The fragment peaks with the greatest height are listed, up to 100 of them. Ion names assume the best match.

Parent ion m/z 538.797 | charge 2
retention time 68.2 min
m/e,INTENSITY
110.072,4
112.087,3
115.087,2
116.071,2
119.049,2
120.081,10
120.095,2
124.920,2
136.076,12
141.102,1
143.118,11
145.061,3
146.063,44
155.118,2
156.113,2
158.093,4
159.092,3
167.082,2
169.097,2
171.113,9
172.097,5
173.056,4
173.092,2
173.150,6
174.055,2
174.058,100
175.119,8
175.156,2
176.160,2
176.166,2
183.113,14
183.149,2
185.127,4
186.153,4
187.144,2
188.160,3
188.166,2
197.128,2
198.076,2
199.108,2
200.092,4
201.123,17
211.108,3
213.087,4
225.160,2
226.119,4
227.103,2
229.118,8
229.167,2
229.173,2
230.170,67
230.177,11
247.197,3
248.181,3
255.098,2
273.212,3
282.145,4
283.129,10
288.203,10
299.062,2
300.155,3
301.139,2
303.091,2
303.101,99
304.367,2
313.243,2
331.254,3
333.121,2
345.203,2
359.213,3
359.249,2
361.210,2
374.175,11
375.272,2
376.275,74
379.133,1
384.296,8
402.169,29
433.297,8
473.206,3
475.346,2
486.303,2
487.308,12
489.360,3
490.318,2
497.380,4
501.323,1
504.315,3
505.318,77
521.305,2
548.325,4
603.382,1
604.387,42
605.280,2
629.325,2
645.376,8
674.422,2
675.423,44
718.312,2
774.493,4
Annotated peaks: 376.28 -> y1, 505.32 -> y2, 604.39 -> y3, 675.42 -> y4, 774.49 -> y5, 174.06 -> b1, 303.10 -> b2, 402.17 -> b3, 473.21 -> b4, 359.25 -> y1-NH3, 487.31 -> y2-H2O, 146.06 -> a1, 374.18 -> a3, 143.12 -> VA-CO internal, 171.11 -> VA internal, 201.12 -> EV-CO internal, 211.11 -> EV-H2O internal, 229.12 -> EV internal, 282.15 -> EVA-H2O internal, 300.16 -> EVA internal, 230.17 -> intact tag
Plausible peptides:
1. [Acetyl]-MEVAVEK[TMT6plex] (confidence 99%)
Molecular formula: C44[13C]4H82N9[15N]O15S
Calculated monoisotopic mass: 1075.5786 Da
Cleavages seen: 6 of 6
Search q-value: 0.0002
Protein match: Transcription intermediary factor 1-alpha (TRIM24, O15164)
Position in protein: 1-7
Species: Homo sapiens
Measured neutral mass: 1075.579 Da

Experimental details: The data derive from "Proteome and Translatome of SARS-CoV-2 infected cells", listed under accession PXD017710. Biological source: Homo sapiens. Sample details: run type: fraction series; material: cells; fraction: 1. For digestion, trypsin was used. Mass spectrometer: Q Exactive HF. Fragmentation method: HCD.